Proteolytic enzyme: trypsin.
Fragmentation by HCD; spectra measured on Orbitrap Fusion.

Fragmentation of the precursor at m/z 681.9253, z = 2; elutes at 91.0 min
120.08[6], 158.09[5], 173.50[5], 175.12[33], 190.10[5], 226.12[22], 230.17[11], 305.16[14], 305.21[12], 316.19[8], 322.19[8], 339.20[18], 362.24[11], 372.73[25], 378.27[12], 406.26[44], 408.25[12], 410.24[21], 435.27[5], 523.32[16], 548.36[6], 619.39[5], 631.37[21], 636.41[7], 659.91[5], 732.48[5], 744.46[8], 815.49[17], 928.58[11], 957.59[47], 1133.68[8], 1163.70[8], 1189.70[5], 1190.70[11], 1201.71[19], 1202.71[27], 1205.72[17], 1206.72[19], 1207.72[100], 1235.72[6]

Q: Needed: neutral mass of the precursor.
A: In daltons, 1361.836, from (m/z − 1.00728) × 2.

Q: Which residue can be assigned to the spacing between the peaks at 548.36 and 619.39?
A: The separation is 71.03, consistent with alanine (A) at residue mass 71.04.

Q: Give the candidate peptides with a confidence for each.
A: [TMTpro]-TPQLALIFR (almost certain, 99%)

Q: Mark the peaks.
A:
ion	m/z
y(1)	175.12
y(2)	322.19
y(3)	435.27
y(4)	548.36
y(5)	619.39
y(6)	732.48
y(8)	957.59
b(1)	406.26
b(3)	631.37
b(4)	744.46
b(5)	815.49
b(6)	928.58
y(1)-NH3	158.09
y(2)-NH3	305.16
a(1)	378.27
int. PQL	339.20
int. PQLA	410.24
int. PQLAL	523.32
int. PQLALI	636.41
immonium F	120.08
intact tag	305.21

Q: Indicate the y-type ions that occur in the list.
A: y1, y2, y3, y4, y5, y6 and y8.

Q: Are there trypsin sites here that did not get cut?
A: None.

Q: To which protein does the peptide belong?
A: Guanine deaminase (Gda, F7E134), residues 104 to 112.